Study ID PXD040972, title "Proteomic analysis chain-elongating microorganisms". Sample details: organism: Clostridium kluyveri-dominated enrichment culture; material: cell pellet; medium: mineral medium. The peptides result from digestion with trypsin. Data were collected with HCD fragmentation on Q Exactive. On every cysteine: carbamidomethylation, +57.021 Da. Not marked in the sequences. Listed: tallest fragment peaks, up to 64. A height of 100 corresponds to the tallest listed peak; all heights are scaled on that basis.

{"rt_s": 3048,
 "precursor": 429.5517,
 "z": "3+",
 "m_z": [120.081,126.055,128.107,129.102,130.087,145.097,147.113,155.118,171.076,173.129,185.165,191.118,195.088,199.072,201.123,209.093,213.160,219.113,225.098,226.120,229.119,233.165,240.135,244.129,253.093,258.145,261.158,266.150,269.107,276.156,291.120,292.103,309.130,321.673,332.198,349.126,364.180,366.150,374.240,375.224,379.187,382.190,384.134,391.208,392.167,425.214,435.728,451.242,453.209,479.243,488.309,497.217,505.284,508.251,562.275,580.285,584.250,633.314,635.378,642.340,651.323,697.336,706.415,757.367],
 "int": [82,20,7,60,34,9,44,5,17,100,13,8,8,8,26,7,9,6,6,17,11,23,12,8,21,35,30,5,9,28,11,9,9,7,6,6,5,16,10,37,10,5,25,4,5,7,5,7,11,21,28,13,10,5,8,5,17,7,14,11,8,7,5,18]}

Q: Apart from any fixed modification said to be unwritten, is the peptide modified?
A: Negative.

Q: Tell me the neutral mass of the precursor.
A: That works out to 1285.633 Da: (m/z − 1.00728) × 3.

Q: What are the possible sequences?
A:
1. ESISIDHMINK (near certain, 99%)

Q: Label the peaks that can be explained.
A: 129.102 [y1-H2O+], 147.113 [y1+], 130.087 [y1-NH3+], 261.158 [y2+], 384.134 [DHM internal], 479.243 [y8++], 757.367 [y6+], 497.217 [IDHM internal], 642.340 [y5+], 453.209 [SIDH internal], 505.284 [y4+], 374.240 [y3+], 379.187 [y6++], 199.072 [b2-H2O+], 244.129 [y2-NH3+], 321.673 [y5++], 435.728 [y7++], 382.190 [HMI internal]

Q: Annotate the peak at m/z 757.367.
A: The peak at m/z 757.367 is assigned to y6+, which represents the last 6 residues (DHMINK), charge 1+.

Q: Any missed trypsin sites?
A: Zero.